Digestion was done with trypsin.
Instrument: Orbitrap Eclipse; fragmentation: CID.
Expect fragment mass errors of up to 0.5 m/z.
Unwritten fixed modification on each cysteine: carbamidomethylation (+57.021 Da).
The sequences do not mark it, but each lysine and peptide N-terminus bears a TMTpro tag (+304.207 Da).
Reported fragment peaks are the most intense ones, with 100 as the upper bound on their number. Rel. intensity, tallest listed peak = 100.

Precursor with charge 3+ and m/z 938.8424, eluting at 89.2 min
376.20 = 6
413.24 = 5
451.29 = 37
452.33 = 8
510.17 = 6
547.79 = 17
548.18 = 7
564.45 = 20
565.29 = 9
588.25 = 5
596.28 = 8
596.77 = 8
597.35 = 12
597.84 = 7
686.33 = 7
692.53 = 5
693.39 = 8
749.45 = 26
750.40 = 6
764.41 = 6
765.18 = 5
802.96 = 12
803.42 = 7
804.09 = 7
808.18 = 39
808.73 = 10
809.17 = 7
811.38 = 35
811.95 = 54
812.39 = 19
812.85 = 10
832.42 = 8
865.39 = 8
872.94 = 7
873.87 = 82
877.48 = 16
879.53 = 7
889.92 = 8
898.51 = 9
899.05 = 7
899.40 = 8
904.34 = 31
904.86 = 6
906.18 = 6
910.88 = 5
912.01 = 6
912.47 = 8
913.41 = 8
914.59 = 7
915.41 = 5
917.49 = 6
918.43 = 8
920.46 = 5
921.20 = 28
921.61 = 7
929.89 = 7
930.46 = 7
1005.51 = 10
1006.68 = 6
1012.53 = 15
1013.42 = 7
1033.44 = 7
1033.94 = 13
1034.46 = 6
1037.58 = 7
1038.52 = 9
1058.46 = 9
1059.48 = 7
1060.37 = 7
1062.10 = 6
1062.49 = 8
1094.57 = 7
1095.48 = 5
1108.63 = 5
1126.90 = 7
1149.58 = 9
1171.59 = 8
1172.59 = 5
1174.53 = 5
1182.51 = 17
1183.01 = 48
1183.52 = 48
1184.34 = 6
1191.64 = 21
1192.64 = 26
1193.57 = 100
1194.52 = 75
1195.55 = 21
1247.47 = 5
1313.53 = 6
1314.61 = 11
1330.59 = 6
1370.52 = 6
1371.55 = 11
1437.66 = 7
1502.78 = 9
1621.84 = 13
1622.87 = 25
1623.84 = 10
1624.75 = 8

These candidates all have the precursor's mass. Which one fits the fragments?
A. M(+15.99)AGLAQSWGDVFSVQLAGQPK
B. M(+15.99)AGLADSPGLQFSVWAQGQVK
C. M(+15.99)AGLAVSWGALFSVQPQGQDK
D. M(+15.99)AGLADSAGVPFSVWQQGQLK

The answer is D. Counting the matched b and y ions gives 9 for A, 6 for B, 11 for C and 20 for D.

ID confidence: near certain
Fragment ions: y1 451.29 | y2 564.45 | y3 692.53 | y4 749.45 | y5 877.48 | y6 1005.51 | y7 1191.64 | y7^2 596.28 | y11 1621.84 | y11^2 811.95 | y13^2 889.92 | b4 693.39 | b5 764.41 | b6 879.53 | b8 1037.58 | b9 1094.57 | b9^2 547.79 | b10 1193.57 | b10^2 597.35 | b12 1437.66 | b17^2 1033.94 | b18^2 1062.49 | b20^2 1183.01 | b10-H2O^2 588.25 | y1 iso1 452.33 | y2 iso1 565.29 | y4 iso1 750.40 | y6 iso1 1006.68 | b9 iso1 1095.48 | b10 iso1 1194.52